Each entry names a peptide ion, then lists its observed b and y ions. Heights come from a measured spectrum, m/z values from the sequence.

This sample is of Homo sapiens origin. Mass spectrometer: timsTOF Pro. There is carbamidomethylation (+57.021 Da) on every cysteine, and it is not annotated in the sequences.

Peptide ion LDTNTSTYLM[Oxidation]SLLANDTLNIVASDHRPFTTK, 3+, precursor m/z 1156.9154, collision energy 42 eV
229.118, 36 (b2)
330.166, 56 (b3)
443.748, 68 (y7^2+)
444.209, 41 (b4)
545.257, 100 (b5)
580.296, 65 (y10^2+)
593.329, 78 (y5)
629.831, 50 (y11^2+)
632.289, 52 (b6)
733.336, 45 (b7)
743.394, 82 (y13^2+)
850.460, 68 (y15^2+)
886.489, 20 (y7)
896.400, 37 (b8)
907.973, 52 (y16^2+)
964.995, 65 (y17^2+)
1000.513, 53 (y18^2+)
1001.516, 96 (y8)
1009.484, 38 (b9)
1057.055, 50 (y19^2+)
1113.598, 50 (y20^2+)
1157.114, 50 (y21^2+)
1159.585, 62 (y10)
1230.631, 21 (y22^2+)
1243.551, 25 (b11)
1287.173, 36 (y23^2+)
1368.705, 98 (y24^2+)
1419.229, 28 (y25^2+)
1462.745, 64 (y26^2+)
1560.769, 36 (b28^2+)

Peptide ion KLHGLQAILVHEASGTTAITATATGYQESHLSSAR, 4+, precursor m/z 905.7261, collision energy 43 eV
333.188, 27 (y3)
335.685, 43 (y6^2+)
379.245, 64 (b3)
420.220, 34 (y4)
431.269, 42 (b8^2+)
436.267, 52 (b4)
507.752, 37 (y9^2+)
533.304, 68 (y5)
537.345, 47 (b10^2+)
549.351, 24 (b5)
589.283, 52 (y10^2+)
605.875, 36 (b11^2+)
617.794, 45 (y11^2+)
668.318, 30 (y12^2+)
670.363, 25 (y6)
670.396, 82 (b12^2+)
677.409, 8 (b6)
703.837, 29 (y13^2+)
705.914, 53 (b13^2+)
748.446, 24 (b7)
749.430, 39 (b14^2+)
754.360, 31 (y14^2+)
757.395, 57 (y7)
777.941, 27 (b15^2+)
789.879, 29 (y15^2+)
828.465, 38 (b16^2+)
840.403, 20 (y16^2+)
861.531, 27 (b8)
878.989, 15 (b17^2+)
886.438, 35 (y8)
896.945, 53 (y17^2+)
914.507, 100 (b18^2+)
932.463, 34 (y18^2+)
971.049, 57 (b19^2+)
974.615, 38 (b9)
1014.496, 36 (y9)
1021.573, 38 (b20^2+)
1057.092, 40 (b21^2+)
1062.022, 69 (y21^2+)
1073.683, 18 (b10)
1105.538, 23 (y22^2+)
1141.056, 32 (y23^2+)
1143.134, 20 (b23^2+)
1177.560, 25 (y10)
1193.658, 27 (b24^2+)
1205.578, 48 (y24^2+)
1222.169, 45 (b25^2+)
1234.581, 15 (y11)
1274.107, 42 (y25^2+)
1303.700, 22 (b26^2+)
1335.629, 6 (y12)
1367.730, 39 (b27^2+)
1380.183, 39 (y27^2+)
1406.666, 24 (y13)
1507.714, 46 (y14)
1578.751, 14 (y15)

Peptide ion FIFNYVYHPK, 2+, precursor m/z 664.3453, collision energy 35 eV
244.166, 87 (y2)
261.160, 91 (b2)
381.224, 89 (y3)
408.228, 36 (b3)
522.271, 39 (b4)
544.288, 54 (y4)
643.356, 100 (y5)
685.334, 61 (b5)
806.420, 93 (y6)
920.462, 87 (y7)
1067.531, 52 (y8)
1084.525, 12 (b8)
1180.615, 23 (y9)

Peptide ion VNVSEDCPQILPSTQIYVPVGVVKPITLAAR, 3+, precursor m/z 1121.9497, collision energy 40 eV
214.119, 61 (b2)
313.187, 29 (b3)
435.282, 52 (y8^2+)
529.262, 64 (b5)
562.861, 79 (y11^2+)
644.289, 11 (b6)
660.922, 100 (y13^2+)
710.456, 46 (y14^2+)
791.988, 53 (y15^2+)
804.319, 60 (b7)
1055.125, 68 (y20^2+)
1111.667, 84 (y21^2+)
1142.515, 27 (b10)
1168.209, 99 (y22^2+)
1255.599, 10 (b11)
1280.765, 27 (y24^2+)
1360.720, 10 (b25^2+)
1360.780, 68 (y25^2+)
1418.294, 48 (y26^2+)
1482.815, 77 (y27^2+)
1540.731, 66 (b14)

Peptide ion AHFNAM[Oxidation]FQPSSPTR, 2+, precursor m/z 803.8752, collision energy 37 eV
209.103, 88 (b2)
356.172, 43 (b3)
373.219, 60 (y3)
460.251, 20 (y4)
470.215, 36 (b4)
541.252, 36 (b5)
547.283, 32 (y5)
644.336, 100 (y6)
688.287, 47 (b6)
772.395, 34 (y7)
835.356, 19 (b7)
919.463, 44 (y8)
963.414, 40 (b8)
1066.499, 16 (y9)
1137.536, 27 (y10)
1234.531, 16 (b11)
1251.579, 43 (y11)
1398.647, 29 (y12)

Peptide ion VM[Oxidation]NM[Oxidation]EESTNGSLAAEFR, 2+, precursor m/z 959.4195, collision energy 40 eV
247.111, 89 (b2)
322.187, 86 (y2)
361.154, 62 (b3)
451.230, 89 (y3)
508.189, 92 (b4)
522.267, 69 (y4)
593.304, 92 (y5)
637.232, 100 (b5)
706.388, 63 (y6)
766.275, 42 (b6)
850.442, 65 (y8)
853.307, 82 (b7)
964.485, 68 (y9)
1065.532, 17 (y10)
1152.564, 52 (y11)

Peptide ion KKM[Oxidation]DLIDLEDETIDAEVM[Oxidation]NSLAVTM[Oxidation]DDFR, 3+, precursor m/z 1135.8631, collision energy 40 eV
322.187, 91 (y2)
404.233, 73 (b3)
552.241, 62 (y4)
632.344, 42 (b5)
699.277, 54 (y5)
716.316, 46 (y12^2+)
780.895, 65 (b13^2+)
800.324, 49 (y6)
838.408, 83 (b14^2+)
865.890, 62 (y15^2+)
873.927, 72 (b15^2+)
899.393, 49 (y7)
938.448, 33 (b16^2+)
970.430, 26 (y8)
987.982, 90 (b17^2+)
1061.500, 44 (b18^2+)
1083.514, 32 (y9)
1118.522, 100 (b19^2+)
1152.504, 42 (y20^2+)
1162.038, 30 (b20^2+)
1218.580, 63 (b21^2+)
1254.098, 75 (b22^2+)
1284.589, 11 (y11)
1303.632, 11 (b23^2+)
1354.156, 67 (b24^2+)
1431.624, 40 (y12)
1530.693, 28 (y13)
1675.809, 32 (b14)

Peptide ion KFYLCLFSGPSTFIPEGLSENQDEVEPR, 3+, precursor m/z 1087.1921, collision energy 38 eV
272.172, 48 (y2)
401.214, 44 (y3)
500.283, 41 (y4)
552.318, 32 (b4)
601.768, 28 (y10^2+)
607.307, 6 (b10^2+)
629.325, 39 (y5)
650.823, 50 (b11^2+)
658.310, 15 (y11^2+)
701.347, 23 (b12^2+)
712.349, 30 (b5)
744.352, 33 (y6)
774.881, 58 (b13^2+)
799.868, 100 (y14^2+)
825.433, 16 (b6)
831.423, 37 (b14^2+)
856.410, 30 (y15^2+)
872.411, 63 (y7)
972.501, 8 (b7)
972.982, 65 (b17^2+)
980.468, 18 (y17^2+)
986.454, 37 (y8)
1029.524, 26 (b18^2+)
1059.533, 28 (b8)
1072.511, 16 (y19^2+)
1073.040, 30 (b19^2+)
1101.021, 28 (y20^2+)
1116.555, 48 (b9)
1137.561, 35 (b20^2+)
1194.583, 6 (b21^2+)
1202.528, 22 (y10)
1218.072, 29 (y22^2+)
1258.612, 51 (b22^2+)
1274.614, 30 (y23^2+)
1315.612, 13 (y11)
1372.634, 6 (y12)
1566.237, 26 (y27^2+)
1598.729, 21 (y14)
1661.840, 7 (b14)

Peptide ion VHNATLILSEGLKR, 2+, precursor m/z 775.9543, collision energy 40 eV
237.135, 60 (b2)
351.178, 59 (b3)
422.215, 45 (b4)
473.319, 22 (y4)
523.262, 100 (b5)
602.362, 36 (y5)
636.346, 61 (b6)
689.394, 63 (y6)
749.430, 81 (b7)
802.478, 65 (y7)
862.515, 23 (b8)
915.562, 21 (y8)
1028.646, 31 (y9)
1129.694, 29 (y10)
1200.731, 44 (y11)
1314.774, 76 (y12)

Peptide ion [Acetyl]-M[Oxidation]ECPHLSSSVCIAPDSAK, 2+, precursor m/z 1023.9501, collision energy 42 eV
305.182, 72 (y3)
479.126, 80 (b3)
517.262, 91 (y5)
588.299, 100 (y6)
701.383, 48 (y7)
713.238, 32 (b5)
826.322, 56 (b6)
861.413, 64 (y8)
913.354, 21 (b7)
960.482, 19 (y9)
1047.514, 28 (y10)
1087.418, 66 (b9)
1134.546, 23 (y11)
1186.487, 38 (b10)
1221.578, 37 (y12)
1346.517, 18 (b11)
1459.601, 35 (b12)
1471.721, 35 (y14)
1530.639, 30 (b13)

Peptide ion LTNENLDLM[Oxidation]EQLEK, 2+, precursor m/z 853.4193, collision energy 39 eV
215.139, 45 (b2)
276.155, 100 (y2)
389.239, 28 (y3)
458.225, 56 (b4)
517.298, 60 (y4)
572.267, 65 (b5)
646.341, 40 (y5)
685.352, 65 (b6)
793.376, 73 (y6)
800.378, 63 (b7)
906.460, 24 (y7)
1021.487, 45 (y8)
1134.571, 9 (y9)
1248.614, 45 (y10)
1317.599, 22 (b11)

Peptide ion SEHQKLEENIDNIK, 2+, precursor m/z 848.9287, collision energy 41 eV
354.141, 45 (b3)
482.199, 25 (b4)
489.267, 27 (y4)
610.294, 74 (b5)
716.394, 100 (y6)
723.378, 46 (b6)
845.436, 49 (y7)
852.421, 53 (b7)
974.479, 26 (y8)
981.464, 25 (b8)
1215.658, 14 (y10)

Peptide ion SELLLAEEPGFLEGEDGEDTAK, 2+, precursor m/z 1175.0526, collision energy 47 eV
217.082, 59 (b2)
330.166, 82 (b3)
434.225, 25 (y4)
443.250, 100 (b4)
556.334, 55 (b5)
563.267, 42 (y5)
620.289, 37 (y6)
627.371, 73 (b6)
735.316, 43 (y7)
756.414, 81 (b7)
885.456, 63 (b8)
921.380, 45 (y9)
1039.531, 39 (b10)
1050.422, 72 (y10)
1163.506, 35 (y11)
1186.599, 7 (b11)
1299.683, 18 (b12)
1310.575, 18 (y12)
1367.596, 26 (y13)
1428.726, 8 (b13)
1464.649, 64 (y14)
1593.692, 9 (y15)

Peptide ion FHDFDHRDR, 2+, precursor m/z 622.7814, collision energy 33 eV
285.135, 71 (b2)
400.162, 100 (b3)
446.247, 78 (y3)
583.306, 44 (y4)
662.257, 67 (b5)
1070.444, 22 (b8)